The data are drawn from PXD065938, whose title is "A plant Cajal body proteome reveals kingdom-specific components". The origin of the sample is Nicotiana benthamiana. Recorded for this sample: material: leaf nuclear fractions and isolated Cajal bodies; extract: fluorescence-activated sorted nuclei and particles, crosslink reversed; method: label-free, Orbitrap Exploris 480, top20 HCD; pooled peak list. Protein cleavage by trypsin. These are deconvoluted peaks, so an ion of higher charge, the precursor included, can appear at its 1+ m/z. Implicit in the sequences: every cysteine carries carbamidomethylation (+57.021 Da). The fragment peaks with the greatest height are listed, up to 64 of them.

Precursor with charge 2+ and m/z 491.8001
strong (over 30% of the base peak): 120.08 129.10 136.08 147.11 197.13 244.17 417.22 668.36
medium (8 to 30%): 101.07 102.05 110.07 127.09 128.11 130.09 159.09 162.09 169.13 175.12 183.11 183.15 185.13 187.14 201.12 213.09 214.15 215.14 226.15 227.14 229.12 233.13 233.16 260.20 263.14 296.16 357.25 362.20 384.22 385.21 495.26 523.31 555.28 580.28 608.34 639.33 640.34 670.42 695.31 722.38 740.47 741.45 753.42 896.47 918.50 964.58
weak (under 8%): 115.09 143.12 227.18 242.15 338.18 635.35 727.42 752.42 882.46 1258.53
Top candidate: QLAAQ(+0.98)LIPK
Assignment confidence: 95%
PTMs: deamidation on Q5; Theoretical neutral mass: 981.5859 Da; Explained intensity: 31%; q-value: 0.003; Measured neutral mass: 981.586 Da; Order not fixed by the main ion series: Q1-L2, Q5-L6
Annotation:
y1	147.11
y2	244.17
y3	357.25
y6	670.42
y7	741.45
b2	242.15
b4	384.22
y1-H2O	129.10
y1-NH3	130.09
y2-H2O	226.15
y2-NH3	227.14
b3-NH3	296.16
b5-H2O	495.26
b6-H2O	608.34
a1	101.07
a2	214.15
internal LAAQ(+0.98)	385.21